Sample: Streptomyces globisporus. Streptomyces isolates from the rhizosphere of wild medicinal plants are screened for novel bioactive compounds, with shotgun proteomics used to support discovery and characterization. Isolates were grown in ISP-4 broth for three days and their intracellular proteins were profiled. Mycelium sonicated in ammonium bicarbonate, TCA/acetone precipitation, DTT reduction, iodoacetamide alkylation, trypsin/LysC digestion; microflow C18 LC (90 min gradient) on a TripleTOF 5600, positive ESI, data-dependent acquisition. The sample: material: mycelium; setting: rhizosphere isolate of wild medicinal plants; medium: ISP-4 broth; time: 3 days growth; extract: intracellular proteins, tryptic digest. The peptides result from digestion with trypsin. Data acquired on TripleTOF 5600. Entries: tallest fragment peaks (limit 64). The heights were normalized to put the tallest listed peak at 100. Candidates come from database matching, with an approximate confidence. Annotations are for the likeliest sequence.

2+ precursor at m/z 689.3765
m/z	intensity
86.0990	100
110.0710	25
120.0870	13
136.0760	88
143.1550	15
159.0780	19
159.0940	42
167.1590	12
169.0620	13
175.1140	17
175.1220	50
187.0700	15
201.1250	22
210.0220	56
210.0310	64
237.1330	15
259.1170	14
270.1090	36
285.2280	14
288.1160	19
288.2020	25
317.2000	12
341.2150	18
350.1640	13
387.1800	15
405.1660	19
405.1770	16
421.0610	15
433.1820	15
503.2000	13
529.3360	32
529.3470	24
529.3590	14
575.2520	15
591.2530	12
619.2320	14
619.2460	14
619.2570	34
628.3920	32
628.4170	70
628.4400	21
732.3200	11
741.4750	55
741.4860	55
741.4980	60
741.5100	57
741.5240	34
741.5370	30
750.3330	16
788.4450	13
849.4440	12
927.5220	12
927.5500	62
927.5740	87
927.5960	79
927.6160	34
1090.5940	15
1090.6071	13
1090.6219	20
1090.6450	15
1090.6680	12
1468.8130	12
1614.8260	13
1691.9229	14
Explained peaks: Imm-L/I 86.0990 | Imm-Y 136.0760 | y7 927.5740 | y5 628.4170 | y6 741.4980 | y1 175.1220 | Imm-W 159.0940 | b3-H2O 270.1090 | y2 288.2020 | y4 529.3470 | a2 159.0780 | b3 288.1160 | int. LVQ 341.2150 | b6 750.3330 | y8 1090.6450 | b2 187.0700 | b5-H2O 619.2460 | b2-H2O 169.0620
Best candidate: EGTYWLVQLLR - 99%
Molecular formula: C65H100N16O17 | Mass error: -4.9 ppm | Share of listed intensity explained: 39% | Neutral mass: 1376.738 Da